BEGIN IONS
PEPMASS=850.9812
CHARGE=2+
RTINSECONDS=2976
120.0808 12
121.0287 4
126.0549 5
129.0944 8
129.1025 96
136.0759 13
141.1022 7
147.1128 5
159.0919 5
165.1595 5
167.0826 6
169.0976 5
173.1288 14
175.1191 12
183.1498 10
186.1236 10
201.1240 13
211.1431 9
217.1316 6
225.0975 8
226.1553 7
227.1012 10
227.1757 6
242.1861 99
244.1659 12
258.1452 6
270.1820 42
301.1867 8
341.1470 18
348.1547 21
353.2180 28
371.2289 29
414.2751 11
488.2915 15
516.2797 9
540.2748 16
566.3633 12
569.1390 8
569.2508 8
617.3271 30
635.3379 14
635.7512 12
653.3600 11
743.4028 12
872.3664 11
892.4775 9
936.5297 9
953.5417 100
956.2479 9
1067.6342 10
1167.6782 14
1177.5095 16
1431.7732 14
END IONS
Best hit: (cam)-VLTYTIPISNQLGPK - 70%
Assignments: 147.1128 y(1); 244.1659 y(2); 301.1867 y(3); 414.2751 y(4); 743.4028 y(7); 953.5417 y(9); 1167.6782 y(11); 1431.7732 y(13); 270.1820 b(2); 371.2289 b(3); 635.3379 b(5); 226.1553 y(2)-H2O; 936.5297 y(9)-NH3; 353.2180 b(3)-H2O; 516.2797 b(4)-H2O; 617.3271 b(5)-H2O; 129.1025 a(1); 242.1861 a(2); 173.1288 internal-IS-CO; 183.1498 internal-IP-CO; 201.1240 internal-IS; 211.1431 internal-IP; 540.2748 internal-PISNQ; 653.3600 internal-PISNQL; 136.0759 Y immonium

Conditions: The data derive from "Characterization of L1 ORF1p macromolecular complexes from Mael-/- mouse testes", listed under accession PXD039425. Sample: Mus musculus. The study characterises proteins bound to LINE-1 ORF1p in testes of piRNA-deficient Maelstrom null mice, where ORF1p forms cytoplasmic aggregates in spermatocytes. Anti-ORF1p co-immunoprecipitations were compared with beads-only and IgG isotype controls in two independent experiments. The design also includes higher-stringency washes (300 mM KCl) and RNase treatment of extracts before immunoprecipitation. Conditions of this sample: strain: C57BL/6; material: testis extract; genotype: Mael knockout; time: 3 months of age; treatment: anti-ORF1p immunoprecipitation; extract: 300 mM KCl wash; rnase treatment: none. Digested with trypsin. For these measurements the instrument was Q Exactive and fragmentation was done by HCD.